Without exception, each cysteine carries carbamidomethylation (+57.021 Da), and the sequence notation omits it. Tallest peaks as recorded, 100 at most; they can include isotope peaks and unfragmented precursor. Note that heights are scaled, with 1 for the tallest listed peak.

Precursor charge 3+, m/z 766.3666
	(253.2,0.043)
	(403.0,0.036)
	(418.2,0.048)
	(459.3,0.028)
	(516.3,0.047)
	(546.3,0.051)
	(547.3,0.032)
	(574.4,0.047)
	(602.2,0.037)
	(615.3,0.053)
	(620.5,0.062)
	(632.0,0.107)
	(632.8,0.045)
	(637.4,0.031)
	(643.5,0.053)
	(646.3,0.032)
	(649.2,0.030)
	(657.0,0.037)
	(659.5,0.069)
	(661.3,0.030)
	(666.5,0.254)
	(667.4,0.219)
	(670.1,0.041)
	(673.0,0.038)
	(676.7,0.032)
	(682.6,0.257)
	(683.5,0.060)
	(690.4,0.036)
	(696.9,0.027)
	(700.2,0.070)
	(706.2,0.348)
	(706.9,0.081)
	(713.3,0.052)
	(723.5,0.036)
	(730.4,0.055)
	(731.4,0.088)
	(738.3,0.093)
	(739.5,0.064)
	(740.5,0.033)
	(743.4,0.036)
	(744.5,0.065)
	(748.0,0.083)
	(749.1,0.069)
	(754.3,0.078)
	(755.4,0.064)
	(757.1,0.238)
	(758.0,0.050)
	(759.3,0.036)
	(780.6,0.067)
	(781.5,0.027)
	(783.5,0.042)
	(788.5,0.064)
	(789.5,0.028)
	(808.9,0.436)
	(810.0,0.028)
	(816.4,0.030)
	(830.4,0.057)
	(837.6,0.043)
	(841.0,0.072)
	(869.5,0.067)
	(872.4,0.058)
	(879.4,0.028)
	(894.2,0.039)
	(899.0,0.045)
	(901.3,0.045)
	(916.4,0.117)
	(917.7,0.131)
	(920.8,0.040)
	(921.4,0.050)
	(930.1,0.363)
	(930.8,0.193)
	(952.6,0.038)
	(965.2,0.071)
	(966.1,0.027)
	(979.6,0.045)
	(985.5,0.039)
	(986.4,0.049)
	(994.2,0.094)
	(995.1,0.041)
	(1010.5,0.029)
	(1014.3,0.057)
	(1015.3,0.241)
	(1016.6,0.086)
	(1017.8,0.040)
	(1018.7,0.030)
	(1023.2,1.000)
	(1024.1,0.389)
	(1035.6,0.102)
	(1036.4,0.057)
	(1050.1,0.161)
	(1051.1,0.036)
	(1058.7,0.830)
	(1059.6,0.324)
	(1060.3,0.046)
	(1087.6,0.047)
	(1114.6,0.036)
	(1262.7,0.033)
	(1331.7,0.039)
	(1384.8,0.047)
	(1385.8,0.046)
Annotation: 253.2 is y_2 +AY; 738.3 is y_6; 1035.6 is y_9 +PTV; 1015.3 is y_18(2+); 1262.7 is b_12; 632.0 is b_12(2+); 930.1 is b_18(2+); 1023.2 is b_19(2+) +W; 1058.7 is b_20(2+) +A; 1036.4 is y_9+i
Sequence: GPIENLSDHLADPTVNNAWAY
Certainty: 0.75
Lower-ranked matches: anything else (0.25)

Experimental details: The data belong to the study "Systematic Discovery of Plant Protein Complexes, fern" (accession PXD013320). The biological material was derived from Ceratopteris richardii. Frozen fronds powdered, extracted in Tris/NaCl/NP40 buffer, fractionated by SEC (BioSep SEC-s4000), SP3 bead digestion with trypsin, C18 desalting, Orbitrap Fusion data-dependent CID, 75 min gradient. Recorded for this sample: run type: fraction series; material: frond extract; extract: native extract, size exclusion chromatography. Digestion of the proteins employed trypsin. For these measurements the instrument was Orbitrap Fusion. Fragment tolerance: 0.5 m/z.